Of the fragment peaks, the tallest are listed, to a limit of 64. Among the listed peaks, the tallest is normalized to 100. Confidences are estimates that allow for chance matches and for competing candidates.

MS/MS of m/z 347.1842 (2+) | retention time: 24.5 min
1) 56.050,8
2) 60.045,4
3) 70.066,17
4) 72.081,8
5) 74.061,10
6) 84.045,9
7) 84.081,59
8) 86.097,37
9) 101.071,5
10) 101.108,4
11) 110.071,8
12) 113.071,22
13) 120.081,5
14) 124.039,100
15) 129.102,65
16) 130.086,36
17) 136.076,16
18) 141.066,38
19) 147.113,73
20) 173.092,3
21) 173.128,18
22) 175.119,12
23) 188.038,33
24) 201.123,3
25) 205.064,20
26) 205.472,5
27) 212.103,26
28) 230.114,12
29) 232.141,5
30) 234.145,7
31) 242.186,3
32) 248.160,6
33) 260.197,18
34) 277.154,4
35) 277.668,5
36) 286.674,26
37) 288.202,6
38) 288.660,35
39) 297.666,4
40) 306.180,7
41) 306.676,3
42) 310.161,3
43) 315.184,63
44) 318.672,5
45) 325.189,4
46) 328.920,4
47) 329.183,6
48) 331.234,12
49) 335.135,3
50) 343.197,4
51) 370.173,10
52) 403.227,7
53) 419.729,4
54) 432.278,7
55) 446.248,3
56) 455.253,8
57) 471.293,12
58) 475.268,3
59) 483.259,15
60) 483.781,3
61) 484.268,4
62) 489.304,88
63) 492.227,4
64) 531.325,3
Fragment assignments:
y1 147.113
y2 260.197
y3 331.234
y4 432.278
y5 489.304
y6++ 318.672
b2 205.064
y1-H2O 129.102
y1-NH3 130.086
y2-H2O 242.186
y5-H2O 471.293
y6-CH4SO++ 286.674
y6-NH3++ 310.161
b2-CH4SO 141.066
b5-CH4SO 370.173
b6-CH4SO 483.259
prec-CH4SO++ 315.184
internal-GTA-H2O 212.103
internal-GTA 230.114
internal-GTAL 343.197
imm(T) 74.061
imm(K-NH3) 84.081
imm(L/I) 86.097
imm(K) 101.108
First choice: GM[Oxidation]GTALK, almost certain, 99%
Modifications: oxidation on M2
Elemental formula: C28H52N8O10S
Theoretical neutral mass: 692.3527 Da
Precursor mass error: +1.6 ppm
Explained intensity: 61%
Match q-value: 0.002
Source protein: Prohibitin-2 (PHB2, Q99623)
Measured neutral mass: 692.354 Da
Order taken from the database: none

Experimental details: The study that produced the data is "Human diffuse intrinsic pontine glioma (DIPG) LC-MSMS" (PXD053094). Sample species: Homo sapiens. Recorded for this sample: material: anti-Flag immunoprecipitate from whole-cell lysate; extract: Flag affinity pull-down, SDS-PAGE gel bands. Peptides were produced with trypsin as the protease. Instrument and fragmentation method: Q Exactive HF, HCD.